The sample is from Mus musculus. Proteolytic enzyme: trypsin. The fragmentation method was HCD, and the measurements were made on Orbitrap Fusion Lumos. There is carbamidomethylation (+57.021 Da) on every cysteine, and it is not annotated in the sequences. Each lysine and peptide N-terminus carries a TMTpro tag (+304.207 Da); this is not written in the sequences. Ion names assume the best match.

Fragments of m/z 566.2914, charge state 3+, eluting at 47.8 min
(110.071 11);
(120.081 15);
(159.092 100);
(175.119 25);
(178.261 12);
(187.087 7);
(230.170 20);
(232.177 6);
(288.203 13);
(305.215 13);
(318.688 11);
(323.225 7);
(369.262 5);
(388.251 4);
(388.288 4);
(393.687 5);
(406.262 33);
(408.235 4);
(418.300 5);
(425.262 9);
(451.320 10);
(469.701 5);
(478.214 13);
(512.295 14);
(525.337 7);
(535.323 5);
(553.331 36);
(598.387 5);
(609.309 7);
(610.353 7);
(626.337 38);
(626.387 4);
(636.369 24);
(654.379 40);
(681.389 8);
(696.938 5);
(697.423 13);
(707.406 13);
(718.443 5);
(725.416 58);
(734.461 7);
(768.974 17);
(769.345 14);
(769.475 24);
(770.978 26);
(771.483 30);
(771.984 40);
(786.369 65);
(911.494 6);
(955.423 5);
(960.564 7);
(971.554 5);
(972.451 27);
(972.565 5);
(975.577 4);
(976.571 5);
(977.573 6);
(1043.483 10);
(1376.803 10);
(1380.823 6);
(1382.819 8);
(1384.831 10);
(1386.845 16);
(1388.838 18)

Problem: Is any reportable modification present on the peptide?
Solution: Negative.

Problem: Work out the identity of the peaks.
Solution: y1 +R (175.119); y2 +L (288.203); y3 +H (425.262); y4 +S (512.295); y5 +N (626.337); y6 +C (786.369); y6^2+ (393.687); y7 +W (972.451); y8 +A (1043.483); b1 +T (406.262); b2 +F (553.331); b3 +T (654.379); b4 +A (725.416); b5 +W (911.494); y3-NH3 (408.235); y5-NH3 (609.309); y6-NH3 (769.345); y7-NH3 (955.423); y7-NH3^2+ (478.214); b2-H2O (535.323); b3-H2O (636.369); b4-H2O (707.406); a2 (525.337); a3 (626.387); a4 (697.423); H immonium (110.071); F immonium (120.081); W immonium (159.092); tag ion (305.215)

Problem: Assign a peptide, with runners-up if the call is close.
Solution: TFTAWCNSHLR, 99%

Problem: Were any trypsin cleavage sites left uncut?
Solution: Zero missed sites.

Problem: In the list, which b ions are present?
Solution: b1, b2, b3, b4 and b5.

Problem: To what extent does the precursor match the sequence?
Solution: Using the theoretical m/z of 566.2898, one obtains an error of +2.8 ppm.

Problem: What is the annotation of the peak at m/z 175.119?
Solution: Identity of m/z 175.119: y1 - the last residue (R), charge 1+.